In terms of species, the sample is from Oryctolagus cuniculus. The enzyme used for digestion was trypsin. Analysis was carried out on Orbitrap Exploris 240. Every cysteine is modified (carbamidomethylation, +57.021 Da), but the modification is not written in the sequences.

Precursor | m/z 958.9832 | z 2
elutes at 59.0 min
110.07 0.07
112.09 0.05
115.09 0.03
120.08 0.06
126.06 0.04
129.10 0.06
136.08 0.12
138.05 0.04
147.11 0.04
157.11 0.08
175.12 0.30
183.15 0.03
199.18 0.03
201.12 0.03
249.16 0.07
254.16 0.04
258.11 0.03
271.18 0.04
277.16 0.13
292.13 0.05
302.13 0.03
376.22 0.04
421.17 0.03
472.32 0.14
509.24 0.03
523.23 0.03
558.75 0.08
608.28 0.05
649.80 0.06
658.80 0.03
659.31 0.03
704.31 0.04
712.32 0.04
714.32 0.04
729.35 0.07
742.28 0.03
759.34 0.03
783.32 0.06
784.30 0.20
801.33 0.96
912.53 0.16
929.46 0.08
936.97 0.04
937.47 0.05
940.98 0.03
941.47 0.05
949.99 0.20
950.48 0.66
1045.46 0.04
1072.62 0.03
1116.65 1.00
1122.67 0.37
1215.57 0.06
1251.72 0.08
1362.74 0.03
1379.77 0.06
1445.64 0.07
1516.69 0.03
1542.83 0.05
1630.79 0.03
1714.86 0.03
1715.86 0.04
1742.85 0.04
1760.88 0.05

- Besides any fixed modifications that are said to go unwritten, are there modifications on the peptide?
  Modifications to report: none.

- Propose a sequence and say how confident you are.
  RPSANCDPFAVTEALIR [0.99]

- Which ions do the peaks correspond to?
  112.09 (immonium R-NH3), 120.08 (immonium F), 157.11 (y1-H2O), 175.12 (y1), 201.12 (int. VT), 254.16 (b2), 271.18 (y2-NH3), 302.13 (int. TEA), 472.32 (y4), 523.23 (b9++), 558.75 (b10++), 608.28 (b11++), 649.80 (b12-H2O++), 658.80 (b12++), 659.31 (b12++ M+1), 714.32 (b13-H2O++), 783.32 (b7-H2O), 784.30 (b7-NH3), 801.33 (b7), 949.99 (parent-H2O++), 950.48 (parent-NH3++), 1045.46 (b9), 1116.65 (y10), 1215.57 (b11), 1445.64 (b13), 1516.69 (b14), 1714.86 (a16), 1715.86 (a16 M+1), 1742.85 (b16), 1760.88 (y16)